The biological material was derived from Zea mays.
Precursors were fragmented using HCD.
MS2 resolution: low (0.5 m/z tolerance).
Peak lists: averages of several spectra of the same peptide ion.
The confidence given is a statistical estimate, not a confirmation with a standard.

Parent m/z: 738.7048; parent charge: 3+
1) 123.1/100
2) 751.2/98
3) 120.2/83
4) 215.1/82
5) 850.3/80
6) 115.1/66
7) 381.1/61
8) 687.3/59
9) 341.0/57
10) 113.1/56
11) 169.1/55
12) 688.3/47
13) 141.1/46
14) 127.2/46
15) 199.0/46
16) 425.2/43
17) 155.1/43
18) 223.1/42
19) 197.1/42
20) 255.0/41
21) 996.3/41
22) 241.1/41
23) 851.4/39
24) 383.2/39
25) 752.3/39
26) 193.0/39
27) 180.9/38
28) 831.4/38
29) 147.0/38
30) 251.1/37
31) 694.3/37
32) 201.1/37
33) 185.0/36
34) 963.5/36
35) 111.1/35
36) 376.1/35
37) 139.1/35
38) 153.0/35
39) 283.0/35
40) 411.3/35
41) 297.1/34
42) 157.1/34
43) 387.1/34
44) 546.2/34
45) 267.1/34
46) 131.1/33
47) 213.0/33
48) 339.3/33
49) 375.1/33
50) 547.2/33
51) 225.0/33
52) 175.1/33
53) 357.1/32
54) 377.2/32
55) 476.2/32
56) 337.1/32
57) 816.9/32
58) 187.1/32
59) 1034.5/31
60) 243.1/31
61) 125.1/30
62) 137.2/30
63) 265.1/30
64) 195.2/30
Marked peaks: 147.0 (y1+ +K), 476.2 (y4+ +AEE), 694.3 (y6+ +M[Oxidation]A), 751.2 (y7+ +G), 850.3 (y8+ +V), 963.5 (y9+ +L), 243.1 (b2+ +EL), 996.3 (b9+), 215.1 (a2+), 1034.5 (y10+ or b20++), 120.2 (imm(F)), 752.3 (y7+ isotope), 851.4 (y8+ isotope)
Rank 1: ELASYDAVFLAALVGM[Oxidation]AAEEK, probability 0.99
Modifications: oxidation on M16
Theoretical neutral mass: 2213.0926 Da